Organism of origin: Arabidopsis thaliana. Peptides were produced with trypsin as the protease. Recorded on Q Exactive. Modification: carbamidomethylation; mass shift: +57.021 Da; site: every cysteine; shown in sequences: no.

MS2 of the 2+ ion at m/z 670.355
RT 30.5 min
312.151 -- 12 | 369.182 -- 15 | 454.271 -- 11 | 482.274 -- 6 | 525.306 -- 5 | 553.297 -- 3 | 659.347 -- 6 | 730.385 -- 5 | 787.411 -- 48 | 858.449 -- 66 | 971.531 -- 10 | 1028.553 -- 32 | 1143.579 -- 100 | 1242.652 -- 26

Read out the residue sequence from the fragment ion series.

The precursor's neutral mass is 1338.695 Da, given m/z 670.355 and charge 2+.

From a start of water plus a proton (19.018), the y ions read from the C-terminal end:
y 659.347: +640.329 = an open gap
y 730.385: +71.038 = A
y 787.411: +57.026 = G
y 858.449: +71.038 = A
y 971.531: +113.082 = L/I
y 1028.553: +57.022 = G
y 1143.579: +115.026 = D
y 1242.652: +99.073 = V
Remainder from the last y ion to MH+: 97.05 = P

b ions in order from the N-terminus, measured from a proton (1.007):
b 312.151: +311.144 = an open gap
b 369.182: +57.031 = G
b 553.297: +184.115 = a gap, perhaps A + L/I

Partial sequence: PVDGLAGA[640.329 Da]. Read L as L or I.

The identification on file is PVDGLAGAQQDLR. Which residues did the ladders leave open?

The gap of 640.329 is QQDLR, calculated 640.329.
Calculated mass 1338.689 Da; observed 1338.695 Da.

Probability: 99%
Peak labels: 312.15 (b3); 369.18 (b4); 525.31 (a6); 553.30 (b6); 659.35 (y5); 730.39 (y6); 787.41 (y7); 858.45 (y8); 971.53 (y9); 1028.55 (y10); 1143.58 (y11); 1242.65 (y12)